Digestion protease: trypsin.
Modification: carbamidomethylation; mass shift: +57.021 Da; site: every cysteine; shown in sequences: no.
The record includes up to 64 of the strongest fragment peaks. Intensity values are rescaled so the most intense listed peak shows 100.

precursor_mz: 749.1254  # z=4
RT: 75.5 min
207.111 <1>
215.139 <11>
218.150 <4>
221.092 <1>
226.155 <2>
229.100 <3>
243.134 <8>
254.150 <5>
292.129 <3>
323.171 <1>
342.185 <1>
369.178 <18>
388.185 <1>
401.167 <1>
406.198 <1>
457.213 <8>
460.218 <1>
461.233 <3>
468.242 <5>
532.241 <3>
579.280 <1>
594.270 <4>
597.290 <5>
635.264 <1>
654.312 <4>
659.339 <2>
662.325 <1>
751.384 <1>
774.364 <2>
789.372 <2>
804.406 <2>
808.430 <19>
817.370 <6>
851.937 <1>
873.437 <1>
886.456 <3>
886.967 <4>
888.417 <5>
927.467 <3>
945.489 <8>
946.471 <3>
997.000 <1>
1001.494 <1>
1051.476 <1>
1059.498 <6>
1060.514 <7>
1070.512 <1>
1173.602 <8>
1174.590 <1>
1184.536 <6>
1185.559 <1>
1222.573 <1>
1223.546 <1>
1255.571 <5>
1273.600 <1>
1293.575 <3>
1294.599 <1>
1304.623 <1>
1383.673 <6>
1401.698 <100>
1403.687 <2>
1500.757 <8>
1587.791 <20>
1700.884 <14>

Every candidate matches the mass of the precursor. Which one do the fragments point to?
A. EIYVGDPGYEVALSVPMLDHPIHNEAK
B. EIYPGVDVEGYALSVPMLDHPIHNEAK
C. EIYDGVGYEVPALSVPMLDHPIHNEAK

The answer is B, EIYPGVDVEGYALSVPMLDHPIHNEAK. The b and y ion matches total 17 for A, 20 for B and 16 for C.

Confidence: confident, 99%
Peak assignments: a2+ 215.139, y2+ 218.150, int(GY) 221.092, int(PM) 229.100, b2+ 243.134, int(PGV) 254.150, int(GYA) 292.129, int(PML) 342.185, int(PGVD) 369.178, b3-H2O+ 388.185, int(DVEG) 401.167, b3+ 406.198, int(PMLD) 457.213, y4+ 461.233, int(PGVDV) 468.242, int(PMLDH) 594.270, int(PGVDVE) 597.290, b6+ 659.339, int(PIHNEA) 662.325, b7+ 774.364, y7+ 808.430, b8+ 873.437, y16++ 886.456, y8-H2O+ 927.467, y8+ 945.489, b10+ 1059.498, y9+ 1060.514, y10+ 1173.602, b11+ 1222.573, b12+ 1293.575, y11+ 1304.623, y12-H2O+ 1383.673, y12+ 1401.698, y13+ 1500.757, y14+ 1587.791, y15+ 1700.884